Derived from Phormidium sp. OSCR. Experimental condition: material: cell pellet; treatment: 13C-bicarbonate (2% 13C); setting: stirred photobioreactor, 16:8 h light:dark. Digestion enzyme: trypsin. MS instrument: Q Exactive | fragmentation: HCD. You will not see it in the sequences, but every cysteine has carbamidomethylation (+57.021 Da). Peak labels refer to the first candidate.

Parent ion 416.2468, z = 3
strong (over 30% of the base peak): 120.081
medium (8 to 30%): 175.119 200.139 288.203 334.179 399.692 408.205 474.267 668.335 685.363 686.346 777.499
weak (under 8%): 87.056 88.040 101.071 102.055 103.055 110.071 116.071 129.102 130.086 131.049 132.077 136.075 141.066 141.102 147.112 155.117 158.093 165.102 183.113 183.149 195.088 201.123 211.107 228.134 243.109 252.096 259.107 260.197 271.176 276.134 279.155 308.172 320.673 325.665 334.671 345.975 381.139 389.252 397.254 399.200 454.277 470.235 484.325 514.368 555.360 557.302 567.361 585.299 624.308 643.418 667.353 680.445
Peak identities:
ion	m/z
y1	147.112
y2	260.197
y3	397.254
y4	454.277
y5	567.361
y6	680.445
y7	777.499
y7^2	389.252
b2	228.134
b4	470.235
y1-18	129.102
y1-17	130.086
b2-17	211.107
a1	87.056
a2	200.139
Q immonium	101.071
H immonium	110.071
Leading candidate: NLNQPLLGHLK
Posterior probability: 90%
Modified residues: none | Calculated monoisotopic mass: 1245.7194 Da | Explained intensity: 16% | Precursor neutral mass: 1245.719 Da | Stretches of unproven order: N1-L2, N3-Q4